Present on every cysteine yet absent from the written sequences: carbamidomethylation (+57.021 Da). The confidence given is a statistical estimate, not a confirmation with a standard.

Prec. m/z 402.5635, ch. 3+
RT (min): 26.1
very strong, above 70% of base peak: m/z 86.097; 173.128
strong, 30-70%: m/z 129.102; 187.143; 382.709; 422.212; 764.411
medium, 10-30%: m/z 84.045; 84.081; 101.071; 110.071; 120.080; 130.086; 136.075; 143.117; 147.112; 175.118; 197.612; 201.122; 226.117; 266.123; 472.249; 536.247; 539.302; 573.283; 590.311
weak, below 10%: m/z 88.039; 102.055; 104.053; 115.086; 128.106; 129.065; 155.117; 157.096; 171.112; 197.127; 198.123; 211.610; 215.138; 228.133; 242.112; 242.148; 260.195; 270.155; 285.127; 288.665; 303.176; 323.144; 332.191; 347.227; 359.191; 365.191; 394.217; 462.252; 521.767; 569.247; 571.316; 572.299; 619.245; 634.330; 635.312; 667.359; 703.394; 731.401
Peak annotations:
- y1 +R, 175.12
- y2 +Q, 303.18
- y4 +HV, 539.30
- y4^2, 270.16
- y5 +Q, 667.36
- y6 +P, 764.41
- y6^2, 382.71
- b2 +TV, 201.12
- a2, 173.13
- AG internal, 129.07
- VA-28 internal, 143.12
- VA internal, 171.11
- PQ-28 internal, 198.12
- PQ internal, 226.12
- VQ internal, 228.13
- AGI internal, 242.15
- QH internal, 266.12
- QHV internal, 365.19
- imm(Q-17), 84.05
- imm(L/I), 86.10
- imm(Q), 101.07
- imm(H), 110.07
Putative IDs: {"TVAGIPQHVQR": "high, 99%"}
Theoretical neutral mass: 1204.6677 Da; Error: +0.8 ppm; Intensity explained: 52%; Backbone bonds with an ion: 6 of 10; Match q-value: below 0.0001; Species: Sparus aurata; Observed mass: 1204.669 Da; Order not fixed by the main ion series: T1-V2, A3-I5, H8-V9

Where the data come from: Sample source (organism): Sparus aurata. Conditions of this sample: material: skin mucus; treatment: hypoxia. Protease for the digest: trypsin. Instrument: Q Exactive.